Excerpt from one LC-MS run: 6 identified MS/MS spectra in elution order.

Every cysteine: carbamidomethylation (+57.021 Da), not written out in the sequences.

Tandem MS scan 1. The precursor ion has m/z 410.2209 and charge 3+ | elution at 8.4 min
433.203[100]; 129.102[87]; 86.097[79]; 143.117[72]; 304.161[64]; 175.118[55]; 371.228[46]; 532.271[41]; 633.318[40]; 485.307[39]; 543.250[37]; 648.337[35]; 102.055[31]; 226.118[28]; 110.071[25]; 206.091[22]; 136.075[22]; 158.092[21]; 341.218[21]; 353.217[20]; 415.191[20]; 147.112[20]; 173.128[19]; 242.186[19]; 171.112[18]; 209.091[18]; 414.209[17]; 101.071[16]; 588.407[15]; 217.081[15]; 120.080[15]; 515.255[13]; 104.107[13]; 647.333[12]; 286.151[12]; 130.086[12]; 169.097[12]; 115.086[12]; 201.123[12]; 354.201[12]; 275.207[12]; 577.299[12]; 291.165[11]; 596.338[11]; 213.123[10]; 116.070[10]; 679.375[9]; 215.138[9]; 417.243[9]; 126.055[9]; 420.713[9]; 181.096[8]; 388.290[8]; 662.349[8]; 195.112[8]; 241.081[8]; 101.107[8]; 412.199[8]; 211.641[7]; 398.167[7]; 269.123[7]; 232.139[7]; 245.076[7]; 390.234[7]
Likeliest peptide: KLEPQTVEER (confident, 99%)
Calculated monoisotopic mass: 1227.6459 Da | Explained intensity: 48% | Backbone bonds with an ion: 7 of 9 | From protein: Obscurin (Obscn, A2AAJ9) | Observed mass: 1227.641 Da
Fragment annotation: y3 433.20; imm(L/I) 86.10; y2 304.16; y1 175.12; b3 371.23; y4 532.27; y5 633.32; imm(E) 102.06; internal-PQ 226.12; y1-NH3 158.09; b3-H2O 353.22; y3-H2O 415.19; internal-TV-CO 173.13; b2 242.19; imm(Q) 101.07; y2-H2O 286.15; internal-TV 201.12; b3-NH3 354.20; b5 596.34; b6-H2O 679.38; y7-H2O++ 420.71; a1 101.11

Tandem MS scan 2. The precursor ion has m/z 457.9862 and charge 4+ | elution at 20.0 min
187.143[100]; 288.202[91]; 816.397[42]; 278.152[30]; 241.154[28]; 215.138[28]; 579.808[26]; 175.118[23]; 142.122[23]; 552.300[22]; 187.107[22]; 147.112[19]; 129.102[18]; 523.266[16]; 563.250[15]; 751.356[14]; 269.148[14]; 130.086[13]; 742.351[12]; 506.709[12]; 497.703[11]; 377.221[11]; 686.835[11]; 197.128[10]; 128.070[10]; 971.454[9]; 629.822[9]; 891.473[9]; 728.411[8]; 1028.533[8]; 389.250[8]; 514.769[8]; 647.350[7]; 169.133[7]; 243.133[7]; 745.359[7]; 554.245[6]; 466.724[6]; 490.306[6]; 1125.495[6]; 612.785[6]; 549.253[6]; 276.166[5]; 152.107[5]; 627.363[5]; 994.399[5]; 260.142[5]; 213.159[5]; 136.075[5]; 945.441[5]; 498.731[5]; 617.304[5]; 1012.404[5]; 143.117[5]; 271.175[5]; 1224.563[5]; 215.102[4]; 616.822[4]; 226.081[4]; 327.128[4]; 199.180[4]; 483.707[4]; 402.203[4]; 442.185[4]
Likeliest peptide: ITIENTEHYTHLVMK (confident, 99%)
Calculated monoisotopic mass: 1827.9189 Da | Explained intensity: 38% | Backbone bonds with an ion: 11 of 14 | From protein: Titin (Ttn, A2ASS6) | Observed mass: 1827.916 Da
Fragment annotation: a2 187.14; y2 278.15; b2 215.14; y1 147.11; y1-H2O 129.10; y12++ 751.36; y1-NH3 130.09; y12-H2O++ 742.35; y3 377.22; y11++ 686.84; b2-H2O 197.13; y7 891.47; y6 728.41; y8 1028.53; y8++ 514.77; y4 490.31; y5 627.36; y2-H2O 260.14; imm(Y) 136.08

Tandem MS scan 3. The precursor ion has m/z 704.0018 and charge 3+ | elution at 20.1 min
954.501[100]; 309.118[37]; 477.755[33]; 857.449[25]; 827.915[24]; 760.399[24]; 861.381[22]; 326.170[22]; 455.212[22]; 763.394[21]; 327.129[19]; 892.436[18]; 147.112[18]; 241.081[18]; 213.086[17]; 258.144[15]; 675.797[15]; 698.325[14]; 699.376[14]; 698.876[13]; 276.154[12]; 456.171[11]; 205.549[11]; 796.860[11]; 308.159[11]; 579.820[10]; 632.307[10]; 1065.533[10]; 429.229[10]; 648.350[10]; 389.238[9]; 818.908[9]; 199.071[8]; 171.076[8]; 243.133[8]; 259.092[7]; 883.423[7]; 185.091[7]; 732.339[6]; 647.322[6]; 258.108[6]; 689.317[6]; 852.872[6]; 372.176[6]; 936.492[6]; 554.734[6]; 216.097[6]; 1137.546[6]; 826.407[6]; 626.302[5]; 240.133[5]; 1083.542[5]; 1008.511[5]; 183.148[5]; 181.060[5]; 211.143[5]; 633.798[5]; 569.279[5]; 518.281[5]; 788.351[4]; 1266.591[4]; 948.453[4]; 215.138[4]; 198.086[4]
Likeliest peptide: [Gln->pyro-Glu]-QSQEEETHRLEIEELEK (confident, 99%)
Calculated monoisotopic mass: 2108.9862 Da | Explained intensity: 56% | Backbone bonds with an ion: 14 of 16 | From protein: Titin (Ttn, A2ASS6) | Observed mass: 2108.984 Da
Fragment annotation: b3-H2O 309.12; y13++ 827.92; y6 760.40; b14++ 861.38; y12++ 763.39; b3 327.13; y14++ 892.44; y1 147.11; internal-EE-H2O 241.08; y2-H2O 258.14; b11++ 675.80; prec-NH3+++ 698.33; y11++ iso1 699.38; y11++ 698.88; y2 276.15; b4 456.17; b13++ 796.86; y9++ 579.82; y10++ 648.35; y3 389.24; y13-H2O++ 818.91; b2 199.07; a2 171.08; internal-LE 243.13; internal-EE 259.09; y14-H2O++ 883.42; b12++ 732.34; y5 647.32; internal-QE 258.11; b14-NH3++ 852.87; internal-EIE 372.18; b9++ 554.73; internal-SQ 216.10; b2-H2O 181.06; y4 518.28; b13-NH3++ 788.35; internal-LE-CO 215.14; internal-SQ-H2O 198.09

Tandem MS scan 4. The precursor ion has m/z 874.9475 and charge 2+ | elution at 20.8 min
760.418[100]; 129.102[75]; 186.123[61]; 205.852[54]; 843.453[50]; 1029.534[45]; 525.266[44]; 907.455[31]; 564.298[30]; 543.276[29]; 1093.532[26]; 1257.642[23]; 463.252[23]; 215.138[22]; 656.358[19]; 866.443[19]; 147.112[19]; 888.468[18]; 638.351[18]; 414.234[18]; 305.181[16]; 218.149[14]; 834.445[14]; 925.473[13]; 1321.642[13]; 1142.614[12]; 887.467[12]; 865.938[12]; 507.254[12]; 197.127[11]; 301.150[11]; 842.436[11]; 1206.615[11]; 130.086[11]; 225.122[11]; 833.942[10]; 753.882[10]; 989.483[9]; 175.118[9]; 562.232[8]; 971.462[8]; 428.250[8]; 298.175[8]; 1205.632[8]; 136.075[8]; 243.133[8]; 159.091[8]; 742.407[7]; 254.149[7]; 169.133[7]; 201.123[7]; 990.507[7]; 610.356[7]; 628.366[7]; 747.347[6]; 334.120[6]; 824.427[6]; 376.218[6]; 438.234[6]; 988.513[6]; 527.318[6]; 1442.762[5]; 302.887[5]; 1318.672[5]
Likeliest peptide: ELGKDIWM[Oxidation]PVTSASAK (confident, 99%)
Calculated monoisotopic mass: 1747.8815 Da | Explained intensity: 81% | Backbone bonds with an ion: 12 of 15 | From protein: Titin (Ttn, A2ASS6) | Observed mass: 1747.880 Da
Fragment annotation: y8 760.42; y1-H2O 129.10; internal-GK 186.12; y9-CH4SO 843.45; y10-CH4SO 1029.53; b5-H2O 525.27; y9 907.46; y6 564.30; b5 543.28; y10 1093.53; y12-CH4SO 1257.64; y5 463.25; a2 215.14; b6 656.36; prec-H2O++ iso1 866.44; y1 147.11; b6-H2O 638.35; internal-LGKD 414.23; y3 305.18; y2 218.15; b8-CH4SO 925.47; y12 1321.64; y11-CH4SO 1142.61; prec-H2O++ 865.94; internal-PV 197.13; internal-GKD 301.15; b7 842.44; y11 1206.62; y1-NH3 130.09; b2-H2O 225.12; y14++ 753.88; internal-DIWM[Oxidation] 562.23; b8-H2O 971.46; b4 428.25; internal-PVT 298.18; b2 243.13; imm(W) 159.09; y8-H2O 742.41; internal-PV-CO 169.13; y2-NH3 201.12; a6 628.37; internal-WM[Oxidation] 334.12; b7-H2O 824.43; y4 376.22; y14-CH4SO 1442.76

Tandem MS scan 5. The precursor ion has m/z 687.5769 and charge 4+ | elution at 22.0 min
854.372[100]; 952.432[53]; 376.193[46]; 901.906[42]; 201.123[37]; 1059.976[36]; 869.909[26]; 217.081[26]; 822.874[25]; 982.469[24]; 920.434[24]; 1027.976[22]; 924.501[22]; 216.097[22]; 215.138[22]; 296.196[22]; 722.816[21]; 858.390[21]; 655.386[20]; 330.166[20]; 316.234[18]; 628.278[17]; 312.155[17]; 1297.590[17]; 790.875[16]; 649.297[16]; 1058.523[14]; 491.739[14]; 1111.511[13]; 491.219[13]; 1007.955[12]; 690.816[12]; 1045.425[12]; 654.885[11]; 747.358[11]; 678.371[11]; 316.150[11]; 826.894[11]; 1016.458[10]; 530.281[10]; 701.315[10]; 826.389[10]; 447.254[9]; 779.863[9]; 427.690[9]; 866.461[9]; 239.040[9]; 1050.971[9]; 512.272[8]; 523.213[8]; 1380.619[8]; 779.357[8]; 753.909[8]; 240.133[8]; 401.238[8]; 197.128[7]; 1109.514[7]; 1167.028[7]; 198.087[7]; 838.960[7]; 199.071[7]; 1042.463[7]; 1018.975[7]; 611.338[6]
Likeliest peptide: VTLTDVSQTSASLM[Oxidation]WEKPEHDGGSR (confident, 99%)
Calculated monoisotopic mass: 2746.2868 Da | Explained intensity: 82% | Backbone bonds with an ion: 18 of 24 | From protein: Titin (Ttn, A2ASS6) | Observed mass: 2746.278 Da
Fragment annotation: y8 854.37; y17++ 952.43; y4 376.19; y16++ 901.91; b2 201.12; y19++ 1059.98; y16-CH4SO++ 869.91; internal-TD 217.08; y14++ 822.87; y9 982.47; y17-CH4SO++ 920.43; y19-CH4SO++ 1027.98; internal-SQ 216.10; internal-TL 215.14; b3-H2O 296.20; y12++ 722.82; y15++ 858.39; internal-LTD 330.17; y6 628.28; internal-LTD-H2O 312.16; y11 1297.59; y14-CH4SO++ 790.88; y11++ 649.30; y9++ 491.74; y10 1111.51; y5 491.22; y18-NH3++ 1007.96; y12-CH4SO++ 690.82; y13-CH4SO++ 747.36; internal-TDV 316.15; y15-CH4SO++ iso1 826.89; y18++ 1016.46; b5 530.28; y15-CH4SO++ 826.39; y13++ iso1 779.86; y8++ 427.69; y19-H2O++ 1050.97; b5-H2O 512.27; y12-CH4SO 1380.62; y13++ 779.36; internal-TL-H2O 197.13; y20++ 1109.51; y21++ 1167.03; internal-SQ-H2O 198.09; internal-TD-H2O 199.07; b6-H2O 611.34

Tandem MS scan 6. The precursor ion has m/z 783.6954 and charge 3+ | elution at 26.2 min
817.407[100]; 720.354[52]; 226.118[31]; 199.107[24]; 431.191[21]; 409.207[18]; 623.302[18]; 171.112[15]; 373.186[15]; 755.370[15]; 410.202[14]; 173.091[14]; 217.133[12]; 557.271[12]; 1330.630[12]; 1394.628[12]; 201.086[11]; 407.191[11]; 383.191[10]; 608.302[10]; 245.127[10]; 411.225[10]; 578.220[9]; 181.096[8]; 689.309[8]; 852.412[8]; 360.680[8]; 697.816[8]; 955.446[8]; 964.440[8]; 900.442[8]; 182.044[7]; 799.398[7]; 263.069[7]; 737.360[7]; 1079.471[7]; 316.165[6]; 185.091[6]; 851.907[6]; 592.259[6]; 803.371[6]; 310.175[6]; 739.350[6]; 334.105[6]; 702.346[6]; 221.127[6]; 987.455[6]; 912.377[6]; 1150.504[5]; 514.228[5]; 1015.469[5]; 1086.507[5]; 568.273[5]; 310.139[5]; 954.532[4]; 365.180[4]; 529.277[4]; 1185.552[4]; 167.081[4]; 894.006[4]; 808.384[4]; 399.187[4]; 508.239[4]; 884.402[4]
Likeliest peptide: AEPTPSPQFPFADM[Oxidation]PPPDTYK (confident, 99%)
Calculated monoisotopic mass: 2348.0671 Da | Explained intensity: 83% | Backbone bonds with an ion: 12 of 20 | From protein: Titin (Ttn, A2ASS6) | Observed mass: 2348.064 Da
Fragment annotation: y7 817.41; y6 720.35; internal-PQ 226.12; internal-PT 199.11; internal-PFAD 431.19; y7++ 409.21; y5 623.30; internal-PT-CO 171.11; internal-PQF 373.19; internal-PSPQ 410.20; a2 173.09; internal-FP-CO 217.13; internal-PSPQF 557.27; y12-CH4SO 1330.63; y12 1394.63; b2 201.09; internal-PPPD 407.19; internal-PTPS 383.19; internal-PTPSPQ 608.30; internal-FP 245.13; y3 411.23; internal-PT-H2O 181.10; y12-NH3++ 689.31; y6++ 360.68; y12++ 697.82; b9 955.45; y8 964.44; y8-CH4SO 900.44; y7-H2O 799.40; internal-DM[Oxidation] 263.07; y9 1079.47; internal-PFA 316.17; internal-PS 185.09; y2 310.18; internal-ADM[Oxidation] 334.11; y6-H2O 702.35; y10 1150.50; y9-CH4SO 1015.47; y10-CH4SO 1086.51; internal-PPD 310.14; internal-PS-H2O 167.08; b8 808.38; b4 399.19; y4-H2O 508.24

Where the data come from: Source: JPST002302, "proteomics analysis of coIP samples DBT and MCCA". Taxon: Mus musculus. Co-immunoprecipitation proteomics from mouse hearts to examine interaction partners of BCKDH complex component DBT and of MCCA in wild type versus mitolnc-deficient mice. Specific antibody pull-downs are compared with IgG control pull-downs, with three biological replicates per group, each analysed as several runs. Sample details: genotype: wild type; treatment: anti-MCCA antibody pull-down. Digestion of the proteins employed trypsin. Measured on Q Exactive (HCD).